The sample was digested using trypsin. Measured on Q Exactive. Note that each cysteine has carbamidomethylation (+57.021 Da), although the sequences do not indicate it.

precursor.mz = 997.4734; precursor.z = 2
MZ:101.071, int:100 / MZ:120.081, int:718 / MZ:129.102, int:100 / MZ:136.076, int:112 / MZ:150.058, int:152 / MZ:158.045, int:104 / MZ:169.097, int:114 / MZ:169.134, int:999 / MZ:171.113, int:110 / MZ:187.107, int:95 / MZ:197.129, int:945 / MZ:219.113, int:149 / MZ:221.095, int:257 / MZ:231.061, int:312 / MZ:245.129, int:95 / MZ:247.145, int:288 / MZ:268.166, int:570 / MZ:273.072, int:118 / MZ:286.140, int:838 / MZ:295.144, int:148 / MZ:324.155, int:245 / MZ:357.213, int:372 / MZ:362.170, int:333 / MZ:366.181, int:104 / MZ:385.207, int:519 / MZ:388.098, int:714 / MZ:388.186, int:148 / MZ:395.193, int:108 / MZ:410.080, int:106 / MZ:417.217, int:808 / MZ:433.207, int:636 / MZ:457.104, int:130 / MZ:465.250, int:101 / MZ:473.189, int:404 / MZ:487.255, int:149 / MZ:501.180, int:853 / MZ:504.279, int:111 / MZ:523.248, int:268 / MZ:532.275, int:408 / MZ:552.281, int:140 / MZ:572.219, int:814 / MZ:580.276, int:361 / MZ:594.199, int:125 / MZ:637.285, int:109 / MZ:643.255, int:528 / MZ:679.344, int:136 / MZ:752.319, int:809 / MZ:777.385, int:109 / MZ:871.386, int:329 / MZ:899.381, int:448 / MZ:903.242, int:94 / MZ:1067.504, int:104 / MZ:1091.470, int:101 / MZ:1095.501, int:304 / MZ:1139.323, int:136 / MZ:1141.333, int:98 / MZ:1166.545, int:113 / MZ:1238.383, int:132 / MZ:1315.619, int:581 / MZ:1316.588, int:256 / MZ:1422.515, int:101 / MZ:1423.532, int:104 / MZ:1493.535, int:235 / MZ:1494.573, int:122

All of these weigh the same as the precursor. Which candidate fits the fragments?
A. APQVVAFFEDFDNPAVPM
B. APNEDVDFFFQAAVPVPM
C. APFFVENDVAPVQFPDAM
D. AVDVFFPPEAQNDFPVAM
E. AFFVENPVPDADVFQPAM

D
A count of matched b and y ions gives 3 for A, 2 for B, 3 for C, 9 for D and 5 for E.

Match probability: 99%
Annotation: 101.07 = Q immonium, 120.08 = F immonium, 150.06 = y1, 171.11 = b2, 221.10 = y2, 268.17 = int PVA, 286.14 = b3, 324.16 = int PPE, 357.21 = a4, 362.17 = int DVF, 385.21 = b4, 395.19 = int PPEA, 417.22 = y4, 504.28 = a5, 523.25 = int PPEAQ, 532.28 = b5, 679.34 = b6, 1315.62 = b12